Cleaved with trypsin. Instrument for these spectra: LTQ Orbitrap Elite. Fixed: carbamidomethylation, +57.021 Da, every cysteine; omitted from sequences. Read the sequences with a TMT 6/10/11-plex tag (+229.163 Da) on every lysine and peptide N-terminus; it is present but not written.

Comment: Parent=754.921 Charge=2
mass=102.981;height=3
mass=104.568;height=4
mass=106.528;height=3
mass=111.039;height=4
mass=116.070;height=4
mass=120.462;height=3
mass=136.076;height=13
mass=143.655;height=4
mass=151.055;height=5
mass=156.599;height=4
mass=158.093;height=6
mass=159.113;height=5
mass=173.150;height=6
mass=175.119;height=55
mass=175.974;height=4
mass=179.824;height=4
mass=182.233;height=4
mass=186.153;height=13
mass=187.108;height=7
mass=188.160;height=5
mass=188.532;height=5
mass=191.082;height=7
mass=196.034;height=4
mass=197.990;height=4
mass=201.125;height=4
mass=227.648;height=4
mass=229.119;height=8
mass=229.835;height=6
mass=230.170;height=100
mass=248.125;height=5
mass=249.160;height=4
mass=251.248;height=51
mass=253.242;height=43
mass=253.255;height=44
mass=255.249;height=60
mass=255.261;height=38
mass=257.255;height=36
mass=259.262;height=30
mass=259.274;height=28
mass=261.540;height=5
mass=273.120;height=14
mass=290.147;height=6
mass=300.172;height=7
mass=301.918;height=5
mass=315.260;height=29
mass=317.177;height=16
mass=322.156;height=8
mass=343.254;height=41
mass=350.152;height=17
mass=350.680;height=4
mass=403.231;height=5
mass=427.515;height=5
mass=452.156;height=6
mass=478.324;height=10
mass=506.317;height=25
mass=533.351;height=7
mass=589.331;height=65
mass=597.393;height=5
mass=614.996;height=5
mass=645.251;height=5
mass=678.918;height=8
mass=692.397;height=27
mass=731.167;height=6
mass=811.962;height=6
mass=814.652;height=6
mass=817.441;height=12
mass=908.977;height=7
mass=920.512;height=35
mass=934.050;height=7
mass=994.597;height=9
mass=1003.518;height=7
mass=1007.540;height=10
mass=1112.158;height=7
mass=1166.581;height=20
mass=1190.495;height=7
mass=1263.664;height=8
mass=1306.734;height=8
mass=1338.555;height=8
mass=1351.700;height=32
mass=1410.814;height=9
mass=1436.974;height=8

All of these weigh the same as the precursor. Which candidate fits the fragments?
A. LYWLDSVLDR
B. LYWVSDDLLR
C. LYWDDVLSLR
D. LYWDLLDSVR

LYWLDSVLDR, choice A. b and y ion matches: 12 for A, 7 for B, 7 for C and 9 for D.

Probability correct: 0.99
Annotation: whole tag 230.170; y5 589.331; y1 175.119; b1 343.254; b5 920.512; a1 315.260; b3 692.397; b2 506.317; y9 1166.581; y2-NH3 273.120; imm(Y) 136.076; y7 817.441; a2 478.324; b6 1007.540; y8 1003.518; y2 290.147; y1-NH3 158.093; y3 403.231